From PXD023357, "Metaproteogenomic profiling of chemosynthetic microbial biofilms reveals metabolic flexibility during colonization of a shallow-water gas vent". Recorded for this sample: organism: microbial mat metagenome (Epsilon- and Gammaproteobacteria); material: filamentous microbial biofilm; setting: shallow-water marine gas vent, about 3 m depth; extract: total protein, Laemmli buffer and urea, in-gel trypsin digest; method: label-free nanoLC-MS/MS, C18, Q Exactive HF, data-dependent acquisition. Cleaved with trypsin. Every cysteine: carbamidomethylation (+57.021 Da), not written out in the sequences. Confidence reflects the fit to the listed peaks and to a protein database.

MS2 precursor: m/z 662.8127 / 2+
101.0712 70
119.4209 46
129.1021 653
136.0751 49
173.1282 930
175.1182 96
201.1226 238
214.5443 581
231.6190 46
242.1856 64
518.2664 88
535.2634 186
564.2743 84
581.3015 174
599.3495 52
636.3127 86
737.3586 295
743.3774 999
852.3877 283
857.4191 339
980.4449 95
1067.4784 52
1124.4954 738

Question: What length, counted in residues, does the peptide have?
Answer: Length: 13 residues.

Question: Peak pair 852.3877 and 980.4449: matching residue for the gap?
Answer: The interval measures 128.0572 and matches glutamine (Q), residue mass 128.0586.

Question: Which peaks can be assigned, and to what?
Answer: 175.1182 = y1 +R | 535.2634 = y5 | 636.3127 = y6 +T | 737.3586 = y7 +T | 852.3877 = y8 +D | 980.4449 = y9 +Q | 1067.4784 = y10 +S | 1124.4954 = y11 +G | 201.1226 = b2 +TV | 173.1282 = a2 | 101.0712 = immonium Q

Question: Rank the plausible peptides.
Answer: TVGSQDTTGAMTR
Estimated probability: 0.99

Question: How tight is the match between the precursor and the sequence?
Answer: The m/z should be 662.8117 in theory, so the error is +1.5 ppm.

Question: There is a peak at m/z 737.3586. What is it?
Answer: The ion at m/z 737.3586 is y7, corresponding to the last 7 residues (TTGAMTR), charge 1+.